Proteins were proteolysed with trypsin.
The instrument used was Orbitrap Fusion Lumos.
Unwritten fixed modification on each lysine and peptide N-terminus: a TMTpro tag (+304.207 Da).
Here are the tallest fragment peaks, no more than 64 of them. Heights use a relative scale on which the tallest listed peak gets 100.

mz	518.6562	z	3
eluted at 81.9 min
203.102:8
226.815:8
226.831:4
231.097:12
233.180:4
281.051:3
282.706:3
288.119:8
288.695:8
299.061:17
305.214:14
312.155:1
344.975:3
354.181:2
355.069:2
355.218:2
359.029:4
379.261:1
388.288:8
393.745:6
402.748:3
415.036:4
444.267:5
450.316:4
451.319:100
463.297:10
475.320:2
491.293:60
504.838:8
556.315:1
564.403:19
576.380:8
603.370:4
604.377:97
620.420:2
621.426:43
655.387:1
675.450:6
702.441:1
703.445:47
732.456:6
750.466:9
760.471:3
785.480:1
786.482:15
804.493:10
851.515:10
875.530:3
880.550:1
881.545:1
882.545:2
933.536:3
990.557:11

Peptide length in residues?
8 residues in total.

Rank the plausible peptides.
{"WLVTEGLK": "99%"}

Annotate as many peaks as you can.
203.10 (int(TE-CO)); 231.10 (int(TE)); 282.71 (y2++); 288.12 (int(TEG)); 305.21 (cleaved tag); 451.32 (y1); 463.30 (a1); 491.29 (b1); 564.40 (y2); 576.38 (a2); 604.38 (b2); 621.43 (y3); 675.45 (a3); 703.45 (b3); 732.46 (y4-H2O); 750.47 (y4); 786.48 (b4-H2O); 804.49 (b4); 851.52 (y5); 933.54 (b5); 990.56 (b6)